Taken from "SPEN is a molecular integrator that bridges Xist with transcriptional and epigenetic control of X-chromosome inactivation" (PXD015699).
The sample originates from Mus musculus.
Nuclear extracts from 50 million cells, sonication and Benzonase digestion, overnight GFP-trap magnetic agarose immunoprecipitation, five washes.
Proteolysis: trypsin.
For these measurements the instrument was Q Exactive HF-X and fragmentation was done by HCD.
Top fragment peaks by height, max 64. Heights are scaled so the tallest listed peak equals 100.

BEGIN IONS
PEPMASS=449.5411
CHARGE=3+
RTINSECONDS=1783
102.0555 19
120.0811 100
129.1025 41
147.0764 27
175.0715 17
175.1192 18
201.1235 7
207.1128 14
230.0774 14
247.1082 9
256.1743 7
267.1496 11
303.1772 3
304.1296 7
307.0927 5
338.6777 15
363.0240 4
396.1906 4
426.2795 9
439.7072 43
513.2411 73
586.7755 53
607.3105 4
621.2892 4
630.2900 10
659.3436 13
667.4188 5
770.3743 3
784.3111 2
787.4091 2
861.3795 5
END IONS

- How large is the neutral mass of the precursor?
  Evaluating 3 × (m/z − 1.00728) gives 1345.601 Da.

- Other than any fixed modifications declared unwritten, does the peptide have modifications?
  Modifications to report: none.

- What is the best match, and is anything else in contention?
  SSFFSDRGGSGSR (0.99)

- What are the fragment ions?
  175.12 y1, 338.68 y7^2, 396.19 y8^2, 439.71 y9^2, 513.24 y10^2, 586.78 y11^2, 630.29 y12^2, 175.07 b2, 861.38 y9-NH3, 621.29 y12-H2O^2, 304.13 b3-H2O, 147.08 a2, 120.08 immonium F